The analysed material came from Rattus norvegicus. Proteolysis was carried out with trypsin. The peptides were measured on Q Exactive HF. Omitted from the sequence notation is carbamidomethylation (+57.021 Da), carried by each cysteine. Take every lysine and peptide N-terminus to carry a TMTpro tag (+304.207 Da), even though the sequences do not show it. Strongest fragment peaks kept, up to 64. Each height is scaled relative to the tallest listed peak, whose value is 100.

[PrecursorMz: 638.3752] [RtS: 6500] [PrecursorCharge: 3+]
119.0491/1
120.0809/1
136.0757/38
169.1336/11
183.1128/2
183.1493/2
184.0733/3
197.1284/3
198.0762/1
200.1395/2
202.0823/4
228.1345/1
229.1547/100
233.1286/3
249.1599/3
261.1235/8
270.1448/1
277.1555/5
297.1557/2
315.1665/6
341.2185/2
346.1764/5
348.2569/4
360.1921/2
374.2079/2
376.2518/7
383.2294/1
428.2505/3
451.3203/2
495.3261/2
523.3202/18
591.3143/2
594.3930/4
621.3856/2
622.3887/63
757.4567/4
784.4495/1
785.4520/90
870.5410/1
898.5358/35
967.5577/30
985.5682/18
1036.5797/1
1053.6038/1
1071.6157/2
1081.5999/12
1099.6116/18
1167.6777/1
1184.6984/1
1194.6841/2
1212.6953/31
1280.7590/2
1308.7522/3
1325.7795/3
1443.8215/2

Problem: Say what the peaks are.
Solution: 229.15 [y2 +PL] | 376.25 [b1 +A] | 523.32 [b2 +F] | 622.39 [b3 +V] | 785.45 [b4 +Y] | 898.54 [b5 +L] | 985.57 [b6 +S] | 1099.61 [b7 +N] | 1212.70 [b8 +L] | 1325.78 [b9 +L] | 967.56 [b6-H2O] | 1081.60 [b7-H2O] | 1194.68 [b8-H2O] | 1308.75 [b9-NH3] | 348.26 [a1] | 495.33 [a2] | 594.39 [a3] | 757.46 [a4] | 870.54 [a5] | 1071.62 [a7] | 1184.70 [a8] | 169.13 [int PV-CO] | 184.07 [int SN-H2O] | 197.13 [int PV] | 200.14 [int NL-CO] | 202.08 [int SN] | 228.13 [int NL] | 233.13 [int YP-CO] | 249.16 [int YL-CO] | 261.12 [int YP] | 277.16 [int YL] | 297.16 [int LSN-H2O] | 315.17 [int LSN] | 341.22 [int NLL] | 360.19 [int YPV] | 374.21 [int LYP] | 428.25 [int LSNL] | 120.08 [Imm-F] | 136.08 [Imm-Y]

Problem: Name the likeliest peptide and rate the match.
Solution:
1. AFVYLSNLLYPVPL	0.99

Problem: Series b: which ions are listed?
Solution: b1, b2, b3, b4, b5, b6, b7, b8 and b9.

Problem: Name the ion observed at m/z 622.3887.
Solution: m/z 622.3887 is identified as b3, representing the first 3 residues (AFV), charge 1+.

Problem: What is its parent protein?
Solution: Kinesin-like protein KIF1A (Kif1a, F1M4A4), residues 862 to 875 (other genes whose proteins hold it: 2).

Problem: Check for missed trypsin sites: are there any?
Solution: No.